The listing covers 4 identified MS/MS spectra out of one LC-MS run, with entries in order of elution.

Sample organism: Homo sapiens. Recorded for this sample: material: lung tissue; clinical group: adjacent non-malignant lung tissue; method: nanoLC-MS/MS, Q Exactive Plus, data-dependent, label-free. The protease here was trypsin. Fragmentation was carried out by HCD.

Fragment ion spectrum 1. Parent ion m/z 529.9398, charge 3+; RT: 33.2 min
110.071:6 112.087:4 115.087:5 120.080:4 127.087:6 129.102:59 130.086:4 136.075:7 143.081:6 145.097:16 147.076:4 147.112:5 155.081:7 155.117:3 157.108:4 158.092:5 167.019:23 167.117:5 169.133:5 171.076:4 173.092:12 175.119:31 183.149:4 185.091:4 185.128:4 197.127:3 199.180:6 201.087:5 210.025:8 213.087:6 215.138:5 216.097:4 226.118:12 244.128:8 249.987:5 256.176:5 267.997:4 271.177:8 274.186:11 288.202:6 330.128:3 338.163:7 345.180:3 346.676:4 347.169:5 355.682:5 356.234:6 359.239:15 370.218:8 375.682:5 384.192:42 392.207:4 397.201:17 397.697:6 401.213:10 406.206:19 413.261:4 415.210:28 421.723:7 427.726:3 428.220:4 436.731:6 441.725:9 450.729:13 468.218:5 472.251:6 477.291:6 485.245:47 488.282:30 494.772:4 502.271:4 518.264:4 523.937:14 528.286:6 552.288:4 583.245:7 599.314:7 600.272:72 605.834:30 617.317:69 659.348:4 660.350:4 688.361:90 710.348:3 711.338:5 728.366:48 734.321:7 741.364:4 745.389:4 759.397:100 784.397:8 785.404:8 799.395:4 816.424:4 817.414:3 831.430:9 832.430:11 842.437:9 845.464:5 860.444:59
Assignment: RVNDN[+0.9840]KTAAEEALR
Confidence in the match: 99%
Backbone bonds with an ion: 12 of 13 | Species: Homo sapiens | Precursor neutral mass: 1586.798 Da | Order taken from the database: R1-V2
Peaks accounted for: 112.087 [Imm-R-NH3], 115.087 [AA-CO internal], 120.080 [b2-NH3^2+], 143.081 [AA internal], 145.097 [TA-CO internal], 155.081 [TA-H2O internal], 157.108 [y1-H2O], 158.092 [y1-NH3], 173.092 [TA internal], 175.119 [y1], 185.128 [AL internal], 201.087 [AE internal], 244.128 [N[+0.9840]K internal], 256.176 [b2], 271.177 [y2-NH3], 288.202 [y2], 330.128 [AEE internal], 355.682 [b6-H2O^2+], 359.239 [y3], 370.218 [b3], 406.206 [b7-H2O^2+], 415.210 [b7^2+], 421.723 [y8-H2O^2+], 441.725 [b8-H2O^2+], 450.729 [b8^2+], 468.218 [b4-NH3], 485.245 [b4], 488.282 [y4], 494.772 [y9^2+], 523.937 [prec-H2O^3+], 552.288 [y10^2+], 583.245 [b5-NH3], 599.314 [y5-H2O], 600.272 [b5], 617.317 [y5], 688.361 [y6], 711.338 [b6-NH3], 728.366 [b6], 759.397 [y7], 842.437 [y8-H2O], 860.444 [y8]

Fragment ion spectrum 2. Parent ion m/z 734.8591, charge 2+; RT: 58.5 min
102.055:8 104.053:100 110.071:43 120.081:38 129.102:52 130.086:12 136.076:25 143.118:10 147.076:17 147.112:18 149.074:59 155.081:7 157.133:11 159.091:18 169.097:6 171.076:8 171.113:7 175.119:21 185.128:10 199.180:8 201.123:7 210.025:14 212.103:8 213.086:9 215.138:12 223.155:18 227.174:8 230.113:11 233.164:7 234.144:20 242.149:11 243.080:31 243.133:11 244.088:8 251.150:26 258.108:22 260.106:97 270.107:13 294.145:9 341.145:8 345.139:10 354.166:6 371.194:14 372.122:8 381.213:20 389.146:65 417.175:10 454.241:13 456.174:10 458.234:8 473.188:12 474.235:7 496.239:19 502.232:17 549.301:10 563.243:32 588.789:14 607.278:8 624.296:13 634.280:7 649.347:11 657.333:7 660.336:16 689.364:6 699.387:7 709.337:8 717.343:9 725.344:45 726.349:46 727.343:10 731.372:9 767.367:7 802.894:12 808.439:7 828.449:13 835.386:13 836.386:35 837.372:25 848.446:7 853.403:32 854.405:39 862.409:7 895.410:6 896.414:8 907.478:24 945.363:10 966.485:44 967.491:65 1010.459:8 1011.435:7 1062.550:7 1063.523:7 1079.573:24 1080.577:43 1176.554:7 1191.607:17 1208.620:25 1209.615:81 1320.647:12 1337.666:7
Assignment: MQELLQTQDFSK picked at isotope +1
Confidence in the match: 90%
Backbone bonds with an ion: 10 of 11 | Species: Homo sapiens | Precursor neutral mass: 1467.704 Da (M+1 peak) | Order taken from the database: M1-Q2
Peaks accounted for: 102.055 [Imm-E], 104.053 [Imm-M], 120.081 [Imm-F], 129.102 [y1-H2O], 130.086 [y1-NH3], 147.112 [y1], 199.180 [LL-CO internal], 212.103 [QT-H2O internal], 215.138 [EL-CO internal], 227.174 [LL internal], 230.113 [QT internal], 234.144 [y2], 242.149 [LQ internal], 243.080 [b2-NH3], 243.133 [EL internal], 258.108 [QE internal], 260.106 [b2], 345.139 [TQD internal], 371.194 [QEL internal], 372.122 [b3-NH3], 381.213 [y3], 389.146 [b3], 474.235 [a4], 496.239 [y4], 502.232 [b4], 624.296 [y5], 725.344 [y6], 726.349 [b6-NH3], 835.386 [y7-H2O], 836.386 [y7-H2O isotope], 853.403 [y7], 854.405 [y7 isotope], 966.485 [y8], 967.491 [y8 isotope], 1062.550 [y9-NH3], 1079.573 [y9], 1080.577 [y9 isotope], 1208.620 [y10], 1209.615 [y10 isotope]

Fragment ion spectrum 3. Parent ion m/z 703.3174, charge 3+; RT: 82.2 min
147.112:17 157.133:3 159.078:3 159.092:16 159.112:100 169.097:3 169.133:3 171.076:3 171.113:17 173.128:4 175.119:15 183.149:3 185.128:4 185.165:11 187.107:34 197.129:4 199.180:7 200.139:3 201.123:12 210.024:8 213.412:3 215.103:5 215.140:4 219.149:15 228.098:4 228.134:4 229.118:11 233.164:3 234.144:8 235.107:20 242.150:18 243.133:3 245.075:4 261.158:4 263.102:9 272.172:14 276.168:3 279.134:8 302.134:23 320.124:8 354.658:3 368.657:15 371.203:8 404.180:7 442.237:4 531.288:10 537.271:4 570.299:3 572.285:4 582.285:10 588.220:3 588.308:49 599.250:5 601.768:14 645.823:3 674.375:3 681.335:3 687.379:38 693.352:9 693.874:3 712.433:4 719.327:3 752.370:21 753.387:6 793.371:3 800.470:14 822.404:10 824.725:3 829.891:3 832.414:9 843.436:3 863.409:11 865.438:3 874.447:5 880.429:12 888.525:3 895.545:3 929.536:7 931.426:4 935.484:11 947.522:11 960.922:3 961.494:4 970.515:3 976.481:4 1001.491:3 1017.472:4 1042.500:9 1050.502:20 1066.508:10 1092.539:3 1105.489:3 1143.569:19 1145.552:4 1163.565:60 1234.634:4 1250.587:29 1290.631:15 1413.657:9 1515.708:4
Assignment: SVDFGSTYSPWQYFAHSK picked at isotope +1
Confidence in the match: 90%
Backbone bonds with an ion: 12 of 17 | Species: Homo sapiens | Precursor neutral mass: 2106.930 Da (M+1 peak) | Order taken from the database: S1-V2, F4-T7, Y13-F14
Peaks accounted for: 147.112 [y1], 159.092 [Imm-W], 159.112 [a2], 169.097 [b2-H2O], 187.107 [b2], 234.144 [y2], 302.134 [b3], 320.124 [DFG internal], 371.203 [y3], 442.237 [y4], 572.285 [y5-NH3], 582.285 [y9^2+], 752.370 [y6], 863.409 [y7-NH3], 880.429 [y7], 960.922 [y16^2+], 1066.508 [y8], 1145.552 [y9-H2O], 1163.565 [y9], 1250.587 [y10], 1413.657 [y11]

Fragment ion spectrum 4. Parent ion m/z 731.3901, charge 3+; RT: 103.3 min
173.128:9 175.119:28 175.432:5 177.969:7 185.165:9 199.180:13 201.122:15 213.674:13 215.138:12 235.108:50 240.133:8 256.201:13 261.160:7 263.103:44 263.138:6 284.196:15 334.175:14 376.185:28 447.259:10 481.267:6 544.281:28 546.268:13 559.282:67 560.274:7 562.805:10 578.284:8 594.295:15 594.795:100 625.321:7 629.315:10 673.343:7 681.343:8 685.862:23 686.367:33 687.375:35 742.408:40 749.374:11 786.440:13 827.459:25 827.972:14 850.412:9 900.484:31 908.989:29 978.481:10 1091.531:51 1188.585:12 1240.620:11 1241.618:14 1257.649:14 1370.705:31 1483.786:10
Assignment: DFLYK[+42.0106]IIDELNVKPEGTR
Confidence in the match: 99%
Backbone bonds with an ion: 11 of 17 | Species: Homo sapiens | Precursor neutral mass: 2191.148 Da | Order taken from the database: D1-F2, D8-L10, P14-T17
Peaks accounted for: 175.119 [y1], 235.108 [a2], 256.201 [K[+42.0106]I-CO internal], 261.160 [FL internal], 263.103 [b2], 284.196 [K[+42.0106]I internal], 334.175 [YK[+42.0106] internal], 376.185 [b3], 447.259 [LYK[+42.0106] internal], 559.282 [y5], 562.805 [y10-H2O^2+], 629.315 [y11^2+], 685.862 [y12^2+], 686.367 [y12^2+ isotope], 687.375 [y6], 742.408 [y13^2+], 786.440 [y7], 827.459 [y14^2+], 900.484 [y8], 908.989 [y15^2+], 1240.620 [y11-NH3], 1241.618 [y11-NH3 isotope], 1257.649 [y11], 1370.705 [y12], 1483.786 [y13]